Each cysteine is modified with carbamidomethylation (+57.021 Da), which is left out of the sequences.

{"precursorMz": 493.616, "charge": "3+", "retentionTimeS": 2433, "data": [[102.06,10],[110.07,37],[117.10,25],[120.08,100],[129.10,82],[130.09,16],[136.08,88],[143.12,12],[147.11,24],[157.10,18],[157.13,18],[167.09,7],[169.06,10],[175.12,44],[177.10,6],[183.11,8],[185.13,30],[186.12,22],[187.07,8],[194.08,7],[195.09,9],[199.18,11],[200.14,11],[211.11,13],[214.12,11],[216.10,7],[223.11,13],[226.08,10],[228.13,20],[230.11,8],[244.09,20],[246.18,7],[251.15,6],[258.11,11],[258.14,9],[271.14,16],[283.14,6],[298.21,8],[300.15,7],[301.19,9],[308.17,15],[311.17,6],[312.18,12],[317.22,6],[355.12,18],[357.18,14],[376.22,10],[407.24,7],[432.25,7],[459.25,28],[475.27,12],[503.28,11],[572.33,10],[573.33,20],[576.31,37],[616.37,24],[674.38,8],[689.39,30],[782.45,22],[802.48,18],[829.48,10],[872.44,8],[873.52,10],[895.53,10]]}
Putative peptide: VQENLIGHLVTQK
How sure: 99%
PTMs: none; Molecular formula: C65H111N19O20; Share of listed intensity explained: 24%; Bonds covered: 5 of 12; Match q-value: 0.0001; Protein match: Protein Syd (syd, Q8X6T2); Residues: 112-124; Measured neutral mass: 1477.826 Da; Order taken from the database: V1-Q2, N4-L5, G7-Q12
Matched peaks:
- 147.11: y1
- 782.45: y7
- 895.53: y8
- 228.13: b2
- 357.18: b3
- 129.10: y1-H2O
- 130.09: y1-NH3
- 258.14: y2-NH3
- 211.11: b2-NH3
- 200.14: a2
- 102.06: imm E
- 110.07: imm H
Likely interfering peptide: GVNVLADAVK (2+), giving b2 157.10, y2 246.18, b3 271.14, y3 317.22, y4 432.25, y5 503.28, y6 616.37, y8 829.48

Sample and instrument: Sample from Escherichia coli. Enzyme used for proteolysis: trypsin. MS2 spectra: HCD, acquired on Q Exactive.